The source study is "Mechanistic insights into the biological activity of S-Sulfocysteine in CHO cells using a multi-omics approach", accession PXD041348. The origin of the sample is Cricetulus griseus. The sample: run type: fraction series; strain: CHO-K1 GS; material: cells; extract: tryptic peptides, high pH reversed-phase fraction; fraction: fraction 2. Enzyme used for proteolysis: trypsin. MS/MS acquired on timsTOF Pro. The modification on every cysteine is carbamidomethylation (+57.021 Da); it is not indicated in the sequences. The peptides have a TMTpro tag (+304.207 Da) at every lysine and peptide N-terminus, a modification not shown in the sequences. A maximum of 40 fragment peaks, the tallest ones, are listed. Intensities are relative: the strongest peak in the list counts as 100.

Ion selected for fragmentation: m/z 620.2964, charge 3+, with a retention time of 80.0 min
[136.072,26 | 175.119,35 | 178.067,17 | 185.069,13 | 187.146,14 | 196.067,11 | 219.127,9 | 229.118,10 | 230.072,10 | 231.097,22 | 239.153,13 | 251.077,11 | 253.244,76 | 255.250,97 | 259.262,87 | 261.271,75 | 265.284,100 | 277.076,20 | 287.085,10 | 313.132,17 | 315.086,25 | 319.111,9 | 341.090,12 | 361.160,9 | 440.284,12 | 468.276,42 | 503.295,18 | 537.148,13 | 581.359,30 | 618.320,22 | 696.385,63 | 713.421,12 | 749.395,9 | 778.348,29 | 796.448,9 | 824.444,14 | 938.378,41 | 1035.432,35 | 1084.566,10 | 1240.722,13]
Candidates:
- YLDQPCCDTINR - 0.99
Molecular formula: C71[13C]7H124N20[15N]2O26S2
Calculated monoisotopic mass: 1857.8674 Da
Error: -0.0 ppm
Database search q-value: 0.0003
Specificity: one end was not made by the enzyme
Peaks accounted for:
m/z 175.119: y1
m/z 440.284: a1
m/z 468.276: b1
m/z 503.295: y4
m/z 581.359: b2
m/z 618.320: y5
m/z 696.385: b3
m/z 778.348: y6
m/z 796.448: a4
m/z 824.444: b4
m/z 938.378: y7
m/z 1035.432: y8